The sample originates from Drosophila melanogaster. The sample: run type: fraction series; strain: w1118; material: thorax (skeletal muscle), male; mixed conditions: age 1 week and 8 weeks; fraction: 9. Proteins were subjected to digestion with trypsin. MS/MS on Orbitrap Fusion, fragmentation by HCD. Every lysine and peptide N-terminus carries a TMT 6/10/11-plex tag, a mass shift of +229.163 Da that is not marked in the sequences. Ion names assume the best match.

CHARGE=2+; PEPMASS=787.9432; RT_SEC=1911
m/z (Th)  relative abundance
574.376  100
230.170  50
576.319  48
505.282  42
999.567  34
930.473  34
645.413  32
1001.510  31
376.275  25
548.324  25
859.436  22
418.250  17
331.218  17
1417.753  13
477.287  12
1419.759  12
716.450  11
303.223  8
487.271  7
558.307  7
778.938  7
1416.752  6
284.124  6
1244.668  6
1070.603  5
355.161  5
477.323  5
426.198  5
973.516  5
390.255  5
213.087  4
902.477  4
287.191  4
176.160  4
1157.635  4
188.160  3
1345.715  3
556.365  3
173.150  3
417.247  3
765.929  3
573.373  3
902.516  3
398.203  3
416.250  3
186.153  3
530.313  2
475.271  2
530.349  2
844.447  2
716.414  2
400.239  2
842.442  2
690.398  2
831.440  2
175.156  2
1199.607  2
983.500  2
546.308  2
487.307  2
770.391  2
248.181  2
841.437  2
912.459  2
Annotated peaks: 213.087 = internal-PD, 230.170 = cleaved tag, 284.124 = internal-APD, 303.223 = a1, 331.218 = b1, 355.161 = internal-APDA, 376.275 = y1, 390.255 = a2, 400.239 = b2-H2O, 418.250 = b2, 426.198 = internal-PDAAA, 477.287 = a3, 477.323 = y2, 487.271 = b3-H2O, 505.282 = b3, 548.324 = a4, 556.365 = y3-H2O, 558.307 = b4-H2O, 574.376 = y3, 576.319 = b4, 645.413 = y4, 716.450 = y5, 770.391 = b6-H2O, 778.938 = precursor-H2O++, 831.440 = a7, 859.436 = b7, 902.477 = a8, 902.516 = y7, 912.459 = b8-H2O, 930.473 = b8, 973.516 = a9, 983.500 = b9-H2O, 999.567 = y8, 1001.510 = b9, 1070.603 = y9, 1157.635 = y10, 1199.607 = b11, 1244.668 = y11
Possible peptides:
- TSSAPDAAAPTK, almost certain
Calculated mass: 1573.8717 Da | Protein: LD31448p (Dmel\CG8149, Q9VHC8) | Observed mass: 1573.872 Da | Order taken from the database: D6-A7